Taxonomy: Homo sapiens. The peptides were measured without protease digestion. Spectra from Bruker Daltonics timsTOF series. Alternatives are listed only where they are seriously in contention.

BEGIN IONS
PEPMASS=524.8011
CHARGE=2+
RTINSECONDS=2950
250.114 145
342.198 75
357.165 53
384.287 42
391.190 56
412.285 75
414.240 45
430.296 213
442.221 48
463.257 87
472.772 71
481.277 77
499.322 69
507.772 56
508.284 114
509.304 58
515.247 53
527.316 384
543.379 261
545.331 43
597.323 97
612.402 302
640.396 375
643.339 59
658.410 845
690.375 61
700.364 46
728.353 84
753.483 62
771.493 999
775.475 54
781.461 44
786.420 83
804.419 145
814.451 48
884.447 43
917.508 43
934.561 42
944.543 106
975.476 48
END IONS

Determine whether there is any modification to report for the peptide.
Modifications to report: none.

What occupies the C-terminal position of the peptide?
Leucine or isoleucine, written L/I.

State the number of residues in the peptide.
A total of 9 residues.

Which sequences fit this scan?
NYLDIKGLL
Probability correct: 99%

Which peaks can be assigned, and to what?
ion	m/z
a2	250.11
int(LDI)	342.20
b3	391.19
y4-H2O	412.29
y4	430.30
y5	543.38
y6-H2O	640.40
y6	658.41
y7-H2O	753.48
y7	771.49
b7-H2O	786.42
b7	804.42
b8	917.51
y8	934.56

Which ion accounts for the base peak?
m/z 771.493 represents y7, namely the last 7 residues (LDIKGLL), charge 1+.

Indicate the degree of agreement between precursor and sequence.
Calculated m/z 524.8055 implies an error of -8.4 ppm.

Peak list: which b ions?
b3, b7 and b8.